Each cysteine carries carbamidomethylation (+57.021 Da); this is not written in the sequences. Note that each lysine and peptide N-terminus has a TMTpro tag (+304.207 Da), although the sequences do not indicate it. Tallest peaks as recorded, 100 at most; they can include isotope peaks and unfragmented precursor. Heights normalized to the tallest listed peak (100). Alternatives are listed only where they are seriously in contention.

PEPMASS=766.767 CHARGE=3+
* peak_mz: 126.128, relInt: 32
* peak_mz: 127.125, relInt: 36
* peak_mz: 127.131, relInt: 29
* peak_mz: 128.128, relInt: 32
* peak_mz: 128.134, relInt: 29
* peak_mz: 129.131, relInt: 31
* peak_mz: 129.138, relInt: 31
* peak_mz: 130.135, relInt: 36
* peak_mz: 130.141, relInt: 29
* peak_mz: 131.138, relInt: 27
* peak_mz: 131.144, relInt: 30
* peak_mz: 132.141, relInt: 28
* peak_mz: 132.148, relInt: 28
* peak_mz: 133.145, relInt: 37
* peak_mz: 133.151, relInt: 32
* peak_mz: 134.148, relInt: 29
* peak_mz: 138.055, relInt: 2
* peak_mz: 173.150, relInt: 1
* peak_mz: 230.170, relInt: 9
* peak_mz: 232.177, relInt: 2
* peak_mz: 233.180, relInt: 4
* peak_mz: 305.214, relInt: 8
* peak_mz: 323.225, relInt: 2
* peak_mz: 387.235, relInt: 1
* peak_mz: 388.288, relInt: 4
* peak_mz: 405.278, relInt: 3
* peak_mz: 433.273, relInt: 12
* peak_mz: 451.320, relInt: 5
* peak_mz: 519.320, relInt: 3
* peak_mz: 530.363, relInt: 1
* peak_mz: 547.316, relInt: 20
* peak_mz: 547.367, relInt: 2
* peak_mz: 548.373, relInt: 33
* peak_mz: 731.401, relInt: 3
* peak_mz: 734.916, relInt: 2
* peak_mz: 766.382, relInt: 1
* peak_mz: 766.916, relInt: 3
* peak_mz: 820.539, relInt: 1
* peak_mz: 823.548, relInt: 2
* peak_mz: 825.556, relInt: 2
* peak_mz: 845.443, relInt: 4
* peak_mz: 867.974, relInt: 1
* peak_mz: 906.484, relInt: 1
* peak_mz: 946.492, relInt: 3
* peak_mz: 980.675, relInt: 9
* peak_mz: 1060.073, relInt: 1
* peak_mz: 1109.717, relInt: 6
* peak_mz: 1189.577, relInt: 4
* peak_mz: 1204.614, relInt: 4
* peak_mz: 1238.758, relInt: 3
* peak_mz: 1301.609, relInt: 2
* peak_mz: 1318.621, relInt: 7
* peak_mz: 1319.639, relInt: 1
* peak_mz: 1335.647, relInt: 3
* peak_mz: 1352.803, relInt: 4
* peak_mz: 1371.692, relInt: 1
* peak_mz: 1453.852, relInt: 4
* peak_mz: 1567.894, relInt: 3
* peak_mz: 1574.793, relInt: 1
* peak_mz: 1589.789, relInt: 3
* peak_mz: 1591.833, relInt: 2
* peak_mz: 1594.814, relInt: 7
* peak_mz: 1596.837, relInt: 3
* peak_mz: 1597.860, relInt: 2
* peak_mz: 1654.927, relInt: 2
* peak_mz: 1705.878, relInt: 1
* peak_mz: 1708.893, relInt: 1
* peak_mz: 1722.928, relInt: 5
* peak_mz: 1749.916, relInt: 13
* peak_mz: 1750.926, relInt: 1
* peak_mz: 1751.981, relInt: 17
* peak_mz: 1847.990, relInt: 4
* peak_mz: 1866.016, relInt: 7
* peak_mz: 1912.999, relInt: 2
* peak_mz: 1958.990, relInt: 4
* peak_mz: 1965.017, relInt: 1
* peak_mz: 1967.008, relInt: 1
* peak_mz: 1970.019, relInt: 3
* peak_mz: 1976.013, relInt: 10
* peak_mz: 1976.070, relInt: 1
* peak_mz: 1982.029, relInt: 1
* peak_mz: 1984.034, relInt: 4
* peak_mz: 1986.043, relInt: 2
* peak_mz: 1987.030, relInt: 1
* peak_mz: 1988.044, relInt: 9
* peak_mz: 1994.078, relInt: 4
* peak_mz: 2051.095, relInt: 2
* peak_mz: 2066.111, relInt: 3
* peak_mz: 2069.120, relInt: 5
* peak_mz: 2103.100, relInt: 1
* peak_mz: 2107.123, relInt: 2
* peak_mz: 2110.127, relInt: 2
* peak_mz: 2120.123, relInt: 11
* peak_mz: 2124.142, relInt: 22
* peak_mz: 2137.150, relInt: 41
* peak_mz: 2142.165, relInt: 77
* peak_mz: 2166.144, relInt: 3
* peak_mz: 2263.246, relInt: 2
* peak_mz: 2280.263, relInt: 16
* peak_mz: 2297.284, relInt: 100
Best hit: QNPSNTNEEKPK, 99%
Monoisotopic mass: 2297.2797 Da; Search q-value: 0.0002; Precursor neutral mass: 2297.279 Da
Explained peaks: 133.145 = tag reporter | 127.125 = tag reporter | 130.135 = tag reporter | 548.373 = y2 | 126.128 = tag reporter | 133.151 = tag reporter | 128.128 = tag reporter | 129.131 = tag reporter | 129.138 = tag reporter | 131.144 = tag reporter | 134.148 = tag reporter | 128.134 = tag reporter | 127.131 = tag reporter | 130.141 = tag reporter | 132.148 = tag reporter | 132.141 = tag reporter | 131.138 = tag reporter | 547.316 = b2 | 1751.981 = y10 | 433.273 = b1 | 980.675 = y3 | 305.214 = whole tag | 1866.016 = y11 | 1318.621 = b9 | 1109.717 = y4 | 451.320 = y1 | 845.443 = b5 | 1189.577 = b8 | 1352.803 = y6 | 1847.990 = b11 | 1453.852 = y7 | 731.401 = b4 | 519.320 = a2 | 1238.758 = y5 | 1567.894 = y8 | 946.492 = b6 | 405.278 = a1 | 1654.927 = y9 | 530.363 = y2-18 | 867.974 = y10-17(2+)

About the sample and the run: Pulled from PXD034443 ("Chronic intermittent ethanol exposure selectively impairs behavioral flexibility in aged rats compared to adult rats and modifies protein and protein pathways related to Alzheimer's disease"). Source species: Rattus norvegicus. Conditions of this sample: material: hippocampus; time: young adult (8 weeks old at start); tmt mix: ethanol gavage and water gavage rats; fraction: 1. The digestion used trypsin. Spectra were acquired on Q Exactive HF.